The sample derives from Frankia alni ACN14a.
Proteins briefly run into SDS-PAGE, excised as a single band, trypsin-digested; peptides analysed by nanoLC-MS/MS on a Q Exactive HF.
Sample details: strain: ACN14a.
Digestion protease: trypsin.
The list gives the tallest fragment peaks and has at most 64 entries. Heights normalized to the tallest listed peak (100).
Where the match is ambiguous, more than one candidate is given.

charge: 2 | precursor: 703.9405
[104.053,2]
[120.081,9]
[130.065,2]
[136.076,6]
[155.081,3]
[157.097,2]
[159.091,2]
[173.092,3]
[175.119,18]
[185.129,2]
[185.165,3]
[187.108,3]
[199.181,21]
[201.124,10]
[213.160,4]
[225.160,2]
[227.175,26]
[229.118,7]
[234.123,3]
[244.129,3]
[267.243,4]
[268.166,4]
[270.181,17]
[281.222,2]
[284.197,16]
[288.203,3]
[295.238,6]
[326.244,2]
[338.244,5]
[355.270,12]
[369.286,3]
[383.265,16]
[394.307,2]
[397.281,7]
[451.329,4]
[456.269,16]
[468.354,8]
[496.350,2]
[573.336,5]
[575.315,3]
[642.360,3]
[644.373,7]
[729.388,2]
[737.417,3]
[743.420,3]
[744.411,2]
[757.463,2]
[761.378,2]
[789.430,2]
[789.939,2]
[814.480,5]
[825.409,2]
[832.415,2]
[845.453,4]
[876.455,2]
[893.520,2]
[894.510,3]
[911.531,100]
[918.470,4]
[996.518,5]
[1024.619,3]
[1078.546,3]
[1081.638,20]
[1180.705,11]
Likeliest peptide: LLVGLPGLAGLLDR (prob. 99%)
Mods: none
Formula: C65H115N17O17
Calculated monoisotopic mass: 1405.8657 Da
Mass error: +0.5 ppm
Bond coverage: 9 of 13
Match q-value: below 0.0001
Protein match: 3-(3-hydroxy-phenyl)propionate hydroxylase, FAD/NAD(P)-binding (FRAAL2325, Q0RNB5)
Precursor neutral mass: 1405.866 Da
Order not fixed by the main ion series: G10-D13
Explained peaks:
- internal-PG, 155.081
- internal-VG, 157.097
- y1, 175.119
- internal-LA, 185.129
- internal-LV-CO, 185.165
- a2, 199.181
- internal-LD-CO, 201.124
- internal-LV, 213.160
- b2, 227.175
- internal-LD, 229.118
- internal-GLP, 268.166
- internal-LVG, 270.181
- internal-GLL, 284.197
- b3, 326.244
- a4, 355.270
- b4, 383.265
- y9(2+), 456.269
- a5, 468.354
- b5, 496.350
- y5, 573.336
- y6, 644.373
- y7, 757.463
- y8, 814.480
- y9-H2O, 893.520
- y9-NH3, 894.510
- y9, 911.531
- y10, 1024.619
- y11, 1081.638
- y12, 1180.705